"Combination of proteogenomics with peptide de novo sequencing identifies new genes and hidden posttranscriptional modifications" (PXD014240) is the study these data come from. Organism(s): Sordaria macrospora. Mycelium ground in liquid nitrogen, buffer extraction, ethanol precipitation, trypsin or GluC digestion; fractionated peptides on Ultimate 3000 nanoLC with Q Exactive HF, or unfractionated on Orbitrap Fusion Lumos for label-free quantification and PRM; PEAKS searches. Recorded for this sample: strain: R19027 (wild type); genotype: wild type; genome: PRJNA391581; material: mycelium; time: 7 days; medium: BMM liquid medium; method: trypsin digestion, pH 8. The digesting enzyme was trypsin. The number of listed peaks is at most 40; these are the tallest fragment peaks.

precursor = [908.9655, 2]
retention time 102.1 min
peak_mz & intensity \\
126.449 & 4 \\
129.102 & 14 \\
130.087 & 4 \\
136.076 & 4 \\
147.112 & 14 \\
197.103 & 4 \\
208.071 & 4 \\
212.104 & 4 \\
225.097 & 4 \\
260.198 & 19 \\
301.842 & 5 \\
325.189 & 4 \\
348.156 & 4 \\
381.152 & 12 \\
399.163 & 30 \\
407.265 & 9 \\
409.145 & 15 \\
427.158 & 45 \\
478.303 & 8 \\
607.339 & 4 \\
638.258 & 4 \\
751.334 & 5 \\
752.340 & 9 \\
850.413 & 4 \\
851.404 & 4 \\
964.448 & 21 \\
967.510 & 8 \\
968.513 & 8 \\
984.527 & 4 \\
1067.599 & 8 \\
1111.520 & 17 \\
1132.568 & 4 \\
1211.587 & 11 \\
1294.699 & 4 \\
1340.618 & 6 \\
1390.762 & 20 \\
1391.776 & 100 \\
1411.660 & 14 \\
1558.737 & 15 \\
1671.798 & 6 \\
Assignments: 147.11 = y1 +K; 260.20 = y2 +L; 407.27 = y3 +F; 478.30 = y4 +A; 607.34 = y5 +E; 967.51 = y8 +NFV; 1390.76 = y12; 427.16 = b4; 638.26 = b6 +PN; 751.33 = b7 +I; 850.41 = b8 +V; 964.45 = b9 +N; 1111.52 = b10 +F; 129.10 = y1-H2O; 130.09 = y1-NH3; 409.15 = b4-H2O; 399.16 = a4; 197.10 = int(SH-CO); 212.10 = int(PN); 225.10 = int(SH); 325.19 = int(PNI); 348.16 = int(EAF); 968.51 = y8 M+1
Candidate: DSSHPNIVNFVEAFLK
Chance of being right: 0.99
Alternatives: none close
PTMs: none; Theoretical neutral mass: 1815.9155 Da; Precursor error: +0.5 ppm; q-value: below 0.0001